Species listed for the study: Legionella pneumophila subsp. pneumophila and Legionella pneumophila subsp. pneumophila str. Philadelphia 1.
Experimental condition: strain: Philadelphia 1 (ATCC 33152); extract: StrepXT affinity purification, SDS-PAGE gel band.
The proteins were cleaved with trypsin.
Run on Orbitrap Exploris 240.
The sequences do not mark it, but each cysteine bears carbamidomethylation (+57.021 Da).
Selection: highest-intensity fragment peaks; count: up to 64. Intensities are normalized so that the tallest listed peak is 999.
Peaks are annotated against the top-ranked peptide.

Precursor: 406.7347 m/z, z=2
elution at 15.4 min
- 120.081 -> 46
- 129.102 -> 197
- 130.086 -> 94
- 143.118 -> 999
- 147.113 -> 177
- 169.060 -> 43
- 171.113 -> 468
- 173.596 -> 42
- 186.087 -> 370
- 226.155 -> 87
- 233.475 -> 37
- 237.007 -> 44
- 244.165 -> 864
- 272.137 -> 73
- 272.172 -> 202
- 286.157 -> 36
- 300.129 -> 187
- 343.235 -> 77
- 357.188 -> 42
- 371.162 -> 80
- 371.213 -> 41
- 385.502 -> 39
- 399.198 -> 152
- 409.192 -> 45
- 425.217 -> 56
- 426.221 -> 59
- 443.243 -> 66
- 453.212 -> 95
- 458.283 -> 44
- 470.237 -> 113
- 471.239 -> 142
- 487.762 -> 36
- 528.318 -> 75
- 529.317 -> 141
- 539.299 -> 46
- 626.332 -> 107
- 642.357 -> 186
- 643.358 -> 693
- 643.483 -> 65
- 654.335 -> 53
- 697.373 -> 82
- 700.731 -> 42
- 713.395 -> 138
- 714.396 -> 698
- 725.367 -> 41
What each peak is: 147.113 -> y1 +K, 244.165 -> y2 +P, 343.235 -> y3 +V, 528.318 -> y5 +AN, 642.357 -> y6 +N, 713.395 -> y7 +A, 171.113 -> b2 +VA, 470.237 -> b5 +NAN, 129.102 -> y1-18, 130.086 -> y1-17, 226.155 -> y2-18, 453.212 -> b5-17, 143.118 -> a2, 186.087 -> int AN, 300.129 -> int NAN, 399.198 -> int NANV
Peptide call: VANANVPK
How sure: 99%
Theoretical neutral mass: 811.4552 Da | Matched intensity: 58% | Bonds covered: 6 of 7 | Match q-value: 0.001 | Protein: Propionyl CoA carboxylase beta subunit (lpg1827, Q5ZUH1) | Residues: 401-408 | Protein's organism: Legionella pneumophila | Peptide ends: one end was not made by the enzyme